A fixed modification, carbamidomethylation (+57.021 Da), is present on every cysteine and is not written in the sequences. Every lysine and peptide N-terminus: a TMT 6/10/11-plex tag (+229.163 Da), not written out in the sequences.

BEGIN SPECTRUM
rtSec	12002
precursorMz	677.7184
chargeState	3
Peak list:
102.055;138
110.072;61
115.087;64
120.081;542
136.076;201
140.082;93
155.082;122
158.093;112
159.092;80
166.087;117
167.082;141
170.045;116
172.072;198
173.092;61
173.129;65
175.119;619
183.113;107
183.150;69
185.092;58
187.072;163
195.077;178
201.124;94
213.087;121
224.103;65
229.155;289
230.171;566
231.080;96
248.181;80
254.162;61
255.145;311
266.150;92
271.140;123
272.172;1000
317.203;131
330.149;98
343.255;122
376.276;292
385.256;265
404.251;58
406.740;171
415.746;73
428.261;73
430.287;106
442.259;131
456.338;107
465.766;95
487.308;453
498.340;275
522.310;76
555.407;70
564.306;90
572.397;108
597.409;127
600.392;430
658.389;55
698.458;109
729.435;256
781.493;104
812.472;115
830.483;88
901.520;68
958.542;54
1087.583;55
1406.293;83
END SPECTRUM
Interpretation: SLGLETAGEVM[+15.9949]TVLIPR (high, 99%)
PTMs: oxidation on M11
Precursor mass error: +2.4 ppm
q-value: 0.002
Specificity: one end was not made by the enzyme
Order not fixed by the main ion series: V10-M11
Peak annotations:
  175.119 y1
  272.172 y2
  385.256 y3
  498.340 y4
  597.409 y5
  698.458 y6
  317.203 b1
  430.287 b2
  487.308 b3
  600.392 b4
  729.435 b5
  830.483 b6
  901.520 b7
  958.542 b8
  1087.583 b9
  158.093 y1-17
  254.162 y2-18
  255.145 y2-17
  781.493 y7-64
  812.472 b6-18
  572.397 a4
  155.082 TA-18 internal
  173.092 TA internal
  173.129 TV-28 internal
  183.113 TV-18 internal
  187.072 GE internal
  201.124 TV internal
  102.055 Imm-E
  230.171 intact tag

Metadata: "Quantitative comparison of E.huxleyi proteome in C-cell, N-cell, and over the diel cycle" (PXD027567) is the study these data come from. The biological source of the sample is Emiliania huxleyi. For digestion, trypsin was used. Instrument: Q Exactive HF; fragmentation: HCD.